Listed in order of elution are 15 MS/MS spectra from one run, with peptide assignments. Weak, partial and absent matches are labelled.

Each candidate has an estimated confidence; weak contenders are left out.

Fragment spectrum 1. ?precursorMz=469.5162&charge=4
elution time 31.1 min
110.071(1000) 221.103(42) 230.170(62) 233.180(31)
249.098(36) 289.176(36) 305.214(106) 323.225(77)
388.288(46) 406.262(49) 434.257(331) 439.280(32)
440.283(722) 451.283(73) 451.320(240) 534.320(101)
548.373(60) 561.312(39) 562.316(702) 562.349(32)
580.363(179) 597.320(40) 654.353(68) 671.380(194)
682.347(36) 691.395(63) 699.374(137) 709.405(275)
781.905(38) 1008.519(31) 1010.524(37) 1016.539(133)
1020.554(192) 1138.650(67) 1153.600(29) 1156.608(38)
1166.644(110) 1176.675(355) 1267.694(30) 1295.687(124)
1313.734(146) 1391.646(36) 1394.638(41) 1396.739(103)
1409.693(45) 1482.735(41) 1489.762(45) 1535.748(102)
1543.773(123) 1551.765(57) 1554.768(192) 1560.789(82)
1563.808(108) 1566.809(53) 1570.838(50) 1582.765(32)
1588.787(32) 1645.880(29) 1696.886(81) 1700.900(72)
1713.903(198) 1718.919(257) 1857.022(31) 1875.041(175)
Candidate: unknown

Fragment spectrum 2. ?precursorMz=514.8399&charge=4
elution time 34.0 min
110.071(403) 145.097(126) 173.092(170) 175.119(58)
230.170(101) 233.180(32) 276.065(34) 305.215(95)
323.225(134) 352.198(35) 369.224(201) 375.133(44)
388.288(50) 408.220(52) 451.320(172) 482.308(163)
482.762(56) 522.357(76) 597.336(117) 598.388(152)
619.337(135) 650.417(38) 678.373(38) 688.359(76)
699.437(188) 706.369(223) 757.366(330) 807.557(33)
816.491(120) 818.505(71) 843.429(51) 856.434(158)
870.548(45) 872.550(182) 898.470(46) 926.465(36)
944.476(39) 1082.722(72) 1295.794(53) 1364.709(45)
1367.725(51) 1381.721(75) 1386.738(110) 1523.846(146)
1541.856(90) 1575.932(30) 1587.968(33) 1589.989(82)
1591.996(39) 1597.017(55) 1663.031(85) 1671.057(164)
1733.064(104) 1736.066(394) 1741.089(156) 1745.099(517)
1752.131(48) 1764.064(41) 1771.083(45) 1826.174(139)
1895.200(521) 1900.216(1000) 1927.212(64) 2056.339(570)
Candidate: unidentified

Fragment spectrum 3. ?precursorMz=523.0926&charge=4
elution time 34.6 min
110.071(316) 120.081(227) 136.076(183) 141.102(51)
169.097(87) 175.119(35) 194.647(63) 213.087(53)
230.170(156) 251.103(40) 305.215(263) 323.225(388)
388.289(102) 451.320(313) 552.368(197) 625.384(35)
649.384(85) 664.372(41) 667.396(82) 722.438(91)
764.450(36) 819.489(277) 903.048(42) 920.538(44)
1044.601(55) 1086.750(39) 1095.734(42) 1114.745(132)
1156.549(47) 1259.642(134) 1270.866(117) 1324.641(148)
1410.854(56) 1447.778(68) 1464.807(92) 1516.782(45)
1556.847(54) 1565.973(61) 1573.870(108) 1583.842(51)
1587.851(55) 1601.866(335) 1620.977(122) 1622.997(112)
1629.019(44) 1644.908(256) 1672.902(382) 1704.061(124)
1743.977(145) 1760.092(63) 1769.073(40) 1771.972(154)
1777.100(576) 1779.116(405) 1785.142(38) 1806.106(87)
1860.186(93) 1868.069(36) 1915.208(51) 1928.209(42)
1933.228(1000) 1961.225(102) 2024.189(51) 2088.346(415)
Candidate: [+304.2071]-K[+304.2071]K[+304.2071]TPPSSK[+304.2071], 90%
Organism: Rattus norvegicus
Interpreted peaks: intact tag (305.215), y1 (451.320), y3 (625.384), y4 (722.438), y5 (819.489), y6 (920.538), b3 (1270.866)

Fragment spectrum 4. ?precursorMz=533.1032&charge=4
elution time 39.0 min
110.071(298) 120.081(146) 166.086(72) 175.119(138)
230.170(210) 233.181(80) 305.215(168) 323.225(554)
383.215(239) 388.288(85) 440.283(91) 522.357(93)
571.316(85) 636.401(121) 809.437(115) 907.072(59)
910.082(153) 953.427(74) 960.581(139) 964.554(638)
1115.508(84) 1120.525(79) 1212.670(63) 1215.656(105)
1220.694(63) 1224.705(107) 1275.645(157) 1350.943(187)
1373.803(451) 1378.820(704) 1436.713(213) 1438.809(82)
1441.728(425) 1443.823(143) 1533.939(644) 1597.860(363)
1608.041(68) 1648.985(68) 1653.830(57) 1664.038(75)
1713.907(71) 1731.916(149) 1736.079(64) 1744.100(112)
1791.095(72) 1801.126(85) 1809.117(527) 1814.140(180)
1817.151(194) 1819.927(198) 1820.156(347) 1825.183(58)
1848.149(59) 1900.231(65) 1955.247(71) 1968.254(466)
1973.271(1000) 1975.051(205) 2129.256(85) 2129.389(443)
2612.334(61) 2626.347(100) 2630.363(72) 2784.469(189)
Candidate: [+304.2071]-K[+304.2071]K[+304.2071]PQVNAK[+304.2071], 50%
Interpreted peaks: intact tag (305.215), y2 (522.357), y3 (636.401), y6 (960.581), b6 (1608.041), p (2129.389)

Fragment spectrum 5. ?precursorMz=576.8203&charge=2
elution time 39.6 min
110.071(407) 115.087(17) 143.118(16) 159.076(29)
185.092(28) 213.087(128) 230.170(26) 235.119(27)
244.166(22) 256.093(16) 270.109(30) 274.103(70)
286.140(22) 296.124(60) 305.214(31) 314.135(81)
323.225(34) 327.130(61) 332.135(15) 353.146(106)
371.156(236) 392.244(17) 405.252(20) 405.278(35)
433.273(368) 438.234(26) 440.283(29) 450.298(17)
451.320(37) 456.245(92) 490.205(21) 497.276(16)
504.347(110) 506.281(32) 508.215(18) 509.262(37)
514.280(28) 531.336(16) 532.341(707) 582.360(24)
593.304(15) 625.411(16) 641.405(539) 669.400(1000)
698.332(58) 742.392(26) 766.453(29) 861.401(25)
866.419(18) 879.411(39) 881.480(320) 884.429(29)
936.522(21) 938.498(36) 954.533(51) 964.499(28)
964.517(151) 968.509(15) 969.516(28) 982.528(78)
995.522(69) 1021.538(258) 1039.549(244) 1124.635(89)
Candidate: not identified

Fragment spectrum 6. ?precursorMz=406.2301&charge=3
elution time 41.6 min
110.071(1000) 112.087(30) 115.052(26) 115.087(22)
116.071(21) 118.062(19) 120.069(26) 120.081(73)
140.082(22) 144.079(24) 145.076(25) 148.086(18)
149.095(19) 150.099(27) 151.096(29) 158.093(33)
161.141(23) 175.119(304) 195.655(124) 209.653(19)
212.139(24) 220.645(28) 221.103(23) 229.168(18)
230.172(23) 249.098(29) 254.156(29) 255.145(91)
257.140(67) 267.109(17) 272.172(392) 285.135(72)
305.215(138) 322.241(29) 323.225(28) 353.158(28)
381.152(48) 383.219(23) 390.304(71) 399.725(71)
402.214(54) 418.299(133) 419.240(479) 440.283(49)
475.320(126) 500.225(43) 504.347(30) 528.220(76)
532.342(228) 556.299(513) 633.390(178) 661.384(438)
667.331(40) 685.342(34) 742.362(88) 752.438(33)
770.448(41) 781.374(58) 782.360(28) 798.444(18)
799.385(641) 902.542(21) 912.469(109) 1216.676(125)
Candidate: [+304.2071]-QVEHFPR, 85%
Organism: Rattus norvegicus
Interpreted peaks: immonium H (110.071), immonium R-NH3 (112.087), immonium F (120.081), y1-NH3 (158.093), y1 (175.119), internal EH-H2O (249.098), y2-NH3 (255.145), internal HF-CO (257.140), internal EH (267.109), y2 (272.172), internal HF (285.135), intact tag (305.215), b4²⁺ (399.725), y3-NH3 (402.214), y3 (419.240), a2 (504.347), b2 (532.342), y4 (556.299), a3 (633.390), b3 (661.384), y5-H2O (667.331), y5 (685.342), a4 (770.448), b4 (798.444), p (1216.676)

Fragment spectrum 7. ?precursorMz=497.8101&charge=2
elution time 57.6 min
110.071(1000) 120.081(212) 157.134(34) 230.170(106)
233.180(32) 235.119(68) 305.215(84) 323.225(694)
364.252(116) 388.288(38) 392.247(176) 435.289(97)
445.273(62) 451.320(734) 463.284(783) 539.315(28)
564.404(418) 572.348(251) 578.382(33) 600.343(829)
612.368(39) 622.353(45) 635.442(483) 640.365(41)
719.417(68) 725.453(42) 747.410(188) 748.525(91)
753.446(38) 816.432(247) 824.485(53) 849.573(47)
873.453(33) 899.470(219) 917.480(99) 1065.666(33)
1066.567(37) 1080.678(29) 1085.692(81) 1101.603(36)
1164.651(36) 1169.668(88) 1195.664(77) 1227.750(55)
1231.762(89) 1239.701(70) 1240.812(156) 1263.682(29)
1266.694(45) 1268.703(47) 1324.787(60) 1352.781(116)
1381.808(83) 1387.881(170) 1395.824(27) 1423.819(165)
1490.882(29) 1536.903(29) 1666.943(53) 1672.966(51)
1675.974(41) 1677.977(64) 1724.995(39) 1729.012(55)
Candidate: no confident match

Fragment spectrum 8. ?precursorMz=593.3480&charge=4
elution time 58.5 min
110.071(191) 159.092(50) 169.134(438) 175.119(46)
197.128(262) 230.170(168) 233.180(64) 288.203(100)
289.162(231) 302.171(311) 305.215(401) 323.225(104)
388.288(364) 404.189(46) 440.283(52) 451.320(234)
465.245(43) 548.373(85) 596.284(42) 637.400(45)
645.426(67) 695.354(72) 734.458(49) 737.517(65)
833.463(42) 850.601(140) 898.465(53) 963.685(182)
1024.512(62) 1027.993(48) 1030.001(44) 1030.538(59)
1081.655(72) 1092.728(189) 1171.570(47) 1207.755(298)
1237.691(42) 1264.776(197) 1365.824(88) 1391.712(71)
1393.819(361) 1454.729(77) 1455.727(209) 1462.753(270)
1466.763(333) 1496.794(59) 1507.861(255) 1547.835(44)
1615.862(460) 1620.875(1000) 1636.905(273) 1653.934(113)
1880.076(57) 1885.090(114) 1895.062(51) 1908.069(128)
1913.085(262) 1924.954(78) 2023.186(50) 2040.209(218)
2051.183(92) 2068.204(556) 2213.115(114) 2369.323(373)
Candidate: no confident match

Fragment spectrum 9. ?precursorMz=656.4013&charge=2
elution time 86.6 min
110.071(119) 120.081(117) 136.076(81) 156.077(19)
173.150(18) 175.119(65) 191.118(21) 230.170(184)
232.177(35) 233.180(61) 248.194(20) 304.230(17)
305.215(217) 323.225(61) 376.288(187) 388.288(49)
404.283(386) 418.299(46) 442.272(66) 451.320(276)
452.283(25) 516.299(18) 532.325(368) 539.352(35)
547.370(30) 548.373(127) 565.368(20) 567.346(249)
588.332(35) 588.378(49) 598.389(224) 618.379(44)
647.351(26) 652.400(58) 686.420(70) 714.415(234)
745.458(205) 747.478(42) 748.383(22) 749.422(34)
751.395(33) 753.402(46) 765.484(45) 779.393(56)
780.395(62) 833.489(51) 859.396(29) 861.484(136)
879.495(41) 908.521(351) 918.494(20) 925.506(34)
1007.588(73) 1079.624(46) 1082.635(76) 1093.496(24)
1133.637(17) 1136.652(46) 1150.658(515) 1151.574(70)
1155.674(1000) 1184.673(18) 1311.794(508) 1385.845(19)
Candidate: unassigned

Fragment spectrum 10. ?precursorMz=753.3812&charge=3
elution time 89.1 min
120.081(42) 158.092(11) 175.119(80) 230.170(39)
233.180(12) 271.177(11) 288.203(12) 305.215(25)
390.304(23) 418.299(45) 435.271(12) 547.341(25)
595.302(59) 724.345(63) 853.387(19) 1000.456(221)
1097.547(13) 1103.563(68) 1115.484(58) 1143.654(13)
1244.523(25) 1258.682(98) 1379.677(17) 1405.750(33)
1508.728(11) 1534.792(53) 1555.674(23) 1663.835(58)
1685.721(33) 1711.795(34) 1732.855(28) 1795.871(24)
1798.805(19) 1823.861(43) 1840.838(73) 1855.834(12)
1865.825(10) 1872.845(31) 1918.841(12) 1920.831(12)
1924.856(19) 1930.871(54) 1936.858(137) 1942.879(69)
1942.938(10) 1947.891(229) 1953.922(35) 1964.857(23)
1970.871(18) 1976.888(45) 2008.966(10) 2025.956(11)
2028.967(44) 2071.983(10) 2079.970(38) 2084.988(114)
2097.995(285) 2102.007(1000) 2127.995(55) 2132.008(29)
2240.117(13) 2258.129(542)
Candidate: no peptide assigned

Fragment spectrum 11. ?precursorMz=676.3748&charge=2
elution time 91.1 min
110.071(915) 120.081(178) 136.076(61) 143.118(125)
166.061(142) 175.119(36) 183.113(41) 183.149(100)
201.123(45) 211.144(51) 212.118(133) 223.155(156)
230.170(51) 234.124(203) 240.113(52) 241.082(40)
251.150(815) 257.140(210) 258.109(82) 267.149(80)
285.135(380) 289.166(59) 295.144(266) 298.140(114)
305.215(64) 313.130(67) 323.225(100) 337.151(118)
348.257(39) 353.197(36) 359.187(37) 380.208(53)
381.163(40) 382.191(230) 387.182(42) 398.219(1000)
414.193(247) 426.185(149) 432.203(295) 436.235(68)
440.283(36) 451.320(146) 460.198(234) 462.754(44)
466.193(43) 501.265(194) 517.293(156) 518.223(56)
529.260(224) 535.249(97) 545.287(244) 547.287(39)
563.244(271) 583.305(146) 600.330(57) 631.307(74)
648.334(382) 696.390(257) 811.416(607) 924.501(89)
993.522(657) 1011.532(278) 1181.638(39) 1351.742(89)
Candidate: no confident match

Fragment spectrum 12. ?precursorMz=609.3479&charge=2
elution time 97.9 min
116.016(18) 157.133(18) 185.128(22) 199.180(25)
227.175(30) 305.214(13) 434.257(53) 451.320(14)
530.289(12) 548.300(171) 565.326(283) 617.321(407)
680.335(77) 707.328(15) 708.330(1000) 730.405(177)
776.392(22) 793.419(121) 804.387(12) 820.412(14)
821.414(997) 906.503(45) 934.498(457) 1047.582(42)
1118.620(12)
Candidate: unassigned

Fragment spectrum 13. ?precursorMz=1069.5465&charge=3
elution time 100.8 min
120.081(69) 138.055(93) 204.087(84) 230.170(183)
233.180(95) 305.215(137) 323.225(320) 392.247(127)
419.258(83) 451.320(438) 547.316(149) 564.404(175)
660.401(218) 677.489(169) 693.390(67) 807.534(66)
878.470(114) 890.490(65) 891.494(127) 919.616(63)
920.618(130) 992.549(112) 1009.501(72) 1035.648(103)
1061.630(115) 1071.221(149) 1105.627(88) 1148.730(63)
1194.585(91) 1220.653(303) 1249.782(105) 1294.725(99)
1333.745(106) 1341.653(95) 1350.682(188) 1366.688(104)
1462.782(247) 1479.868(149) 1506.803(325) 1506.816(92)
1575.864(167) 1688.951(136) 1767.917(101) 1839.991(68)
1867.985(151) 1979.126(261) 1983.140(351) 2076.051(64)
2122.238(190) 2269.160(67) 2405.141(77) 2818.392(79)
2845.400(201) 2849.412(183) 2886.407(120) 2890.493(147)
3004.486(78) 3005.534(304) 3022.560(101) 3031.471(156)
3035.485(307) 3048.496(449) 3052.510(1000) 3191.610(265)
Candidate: unidentified

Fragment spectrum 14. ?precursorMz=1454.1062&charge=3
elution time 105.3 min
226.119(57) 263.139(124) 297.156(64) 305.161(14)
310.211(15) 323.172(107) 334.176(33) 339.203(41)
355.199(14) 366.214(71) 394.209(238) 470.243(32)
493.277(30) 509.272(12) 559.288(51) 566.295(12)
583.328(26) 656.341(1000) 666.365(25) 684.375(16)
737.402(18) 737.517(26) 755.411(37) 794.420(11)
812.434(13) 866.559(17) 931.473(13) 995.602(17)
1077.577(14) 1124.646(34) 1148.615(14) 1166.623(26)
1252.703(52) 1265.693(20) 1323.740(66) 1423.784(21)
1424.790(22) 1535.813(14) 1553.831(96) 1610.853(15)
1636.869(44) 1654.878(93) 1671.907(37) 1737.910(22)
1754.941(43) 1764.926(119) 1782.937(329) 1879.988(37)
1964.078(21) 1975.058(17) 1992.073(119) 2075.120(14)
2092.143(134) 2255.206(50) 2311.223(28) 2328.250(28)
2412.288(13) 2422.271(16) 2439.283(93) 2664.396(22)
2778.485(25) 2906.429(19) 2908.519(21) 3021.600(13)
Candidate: not identified

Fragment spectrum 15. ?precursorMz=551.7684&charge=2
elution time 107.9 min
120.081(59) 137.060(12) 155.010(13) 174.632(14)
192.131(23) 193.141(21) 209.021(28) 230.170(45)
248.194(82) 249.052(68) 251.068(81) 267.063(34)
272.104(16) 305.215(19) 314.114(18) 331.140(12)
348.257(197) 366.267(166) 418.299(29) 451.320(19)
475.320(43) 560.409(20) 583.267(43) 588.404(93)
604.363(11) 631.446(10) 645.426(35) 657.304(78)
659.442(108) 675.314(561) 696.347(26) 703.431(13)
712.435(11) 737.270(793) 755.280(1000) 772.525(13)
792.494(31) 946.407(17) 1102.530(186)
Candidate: none found

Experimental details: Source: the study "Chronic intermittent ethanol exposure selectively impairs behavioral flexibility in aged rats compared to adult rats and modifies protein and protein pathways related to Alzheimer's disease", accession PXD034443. Material from Rattus norvegicus was analysed. Proteins were proteolysed with trypsin. Which instrument? Q Exactive HF.